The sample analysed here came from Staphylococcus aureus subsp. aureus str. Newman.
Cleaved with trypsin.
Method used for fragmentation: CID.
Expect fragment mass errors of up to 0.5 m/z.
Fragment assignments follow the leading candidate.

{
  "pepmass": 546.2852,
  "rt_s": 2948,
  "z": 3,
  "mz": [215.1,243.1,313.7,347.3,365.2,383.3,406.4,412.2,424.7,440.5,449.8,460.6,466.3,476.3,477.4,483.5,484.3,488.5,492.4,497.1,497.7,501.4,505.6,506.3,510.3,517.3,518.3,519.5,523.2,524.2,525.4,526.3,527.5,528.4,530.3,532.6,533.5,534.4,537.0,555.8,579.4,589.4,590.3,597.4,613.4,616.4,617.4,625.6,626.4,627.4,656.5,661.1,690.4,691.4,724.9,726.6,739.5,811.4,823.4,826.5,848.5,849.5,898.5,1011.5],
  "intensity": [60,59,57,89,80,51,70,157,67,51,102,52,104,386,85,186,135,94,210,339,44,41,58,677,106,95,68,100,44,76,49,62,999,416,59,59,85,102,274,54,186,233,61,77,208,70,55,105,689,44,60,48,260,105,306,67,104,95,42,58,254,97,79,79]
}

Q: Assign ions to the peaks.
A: 412.2 = y3, 527.5 = y4, 626.4 = y5, 313.7 = y5++, 739.5 = y6, 826.5 = y7, 656.5 = y11++, 724.9 = y12++, 519.5 = b5, 811.4 = b7, 406.4 = b7++, 898.5 = b8, 449.8 = b8++, 1011.5 = b9, 506.3 = b9++, 555.8 = b10++, 613.4 = b11++, 510.3 = y4-NH3, 579.4 = y10-H2O++, 501.4 = b5-H2O, 528.4 = y4 iso1, 627.4 = y5 iso1

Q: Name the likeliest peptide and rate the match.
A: STHK[Label:13C(6)15N(2)]GEYSLVDLNR[Label:13C(6)15N(4)] [high]

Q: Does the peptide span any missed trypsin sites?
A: It has none.

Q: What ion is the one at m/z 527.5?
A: The peak at m/z 527.5 is y4: the last 4 residues (DLNR), charge 1+.

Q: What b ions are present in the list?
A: b5, b7, b8, b9, b10 and b11.

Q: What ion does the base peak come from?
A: Ion: y4. m/z: 527.5. Corresponds to the last 4 residues (DLNR), charge 1+.